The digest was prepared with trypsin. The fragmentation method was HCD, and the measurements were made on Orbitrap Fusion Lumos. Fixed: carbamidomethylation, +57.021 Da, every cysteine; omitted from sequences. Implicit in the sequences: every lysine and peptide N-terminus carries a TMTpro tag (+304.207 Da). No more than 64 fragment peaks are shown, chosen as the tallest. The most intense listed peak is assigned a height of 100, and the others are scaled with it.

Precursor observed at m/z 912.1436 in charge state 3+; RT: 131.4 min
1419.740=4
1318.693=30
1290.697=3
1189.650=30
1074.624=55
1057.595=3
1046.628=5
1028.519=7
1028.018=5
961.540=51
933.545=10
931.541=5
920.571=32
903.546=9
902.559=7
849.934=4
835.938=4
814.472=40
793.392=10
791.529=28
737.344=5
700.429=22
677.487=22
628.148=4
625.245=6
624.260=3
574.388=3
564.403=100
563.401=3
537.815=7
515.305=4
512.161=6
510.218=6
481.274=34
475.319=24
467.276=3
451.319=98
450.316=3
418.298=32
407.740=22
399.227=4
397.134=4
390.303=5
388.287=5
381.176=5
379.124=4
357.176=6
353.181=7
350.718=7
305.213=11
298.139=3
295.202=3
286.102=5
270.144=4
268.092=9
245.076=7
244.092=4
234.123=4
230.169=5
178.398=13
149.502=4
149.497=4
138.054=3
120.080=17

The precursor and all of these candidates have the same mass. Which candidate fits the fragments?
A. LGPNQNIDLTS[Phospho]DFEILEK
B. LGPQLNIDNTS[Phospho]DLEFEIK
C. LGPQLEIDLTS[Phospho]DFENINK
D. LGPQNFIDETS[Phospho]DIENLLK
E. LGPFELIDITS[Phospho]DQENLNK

(D)

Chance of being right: 95%
Fragment ions: 120.080 [immonium F], 244.092 [int EN], 245.076 [int DE], 305.213 [intact tag], 357.176 [int IEN], 390.303 [a1], 418.298 [b1], 451.319 [y1], 475.319 [b2], 564.403 [y2], 677.487 [y3], 700.429 [b4], 791.529 [y4], 814.472 [b5], 902.559 [y5-18], 903.546 [y5-17], 920.571 [y5], 933.545 [a6], 961.540 [b6], 1046.628 [a7], 1057.595 [b7-17], 1074.624 [b7], 1189.650 [b8], 1290.697 [a9], 1318.693 [b9], 1419.740 [b10]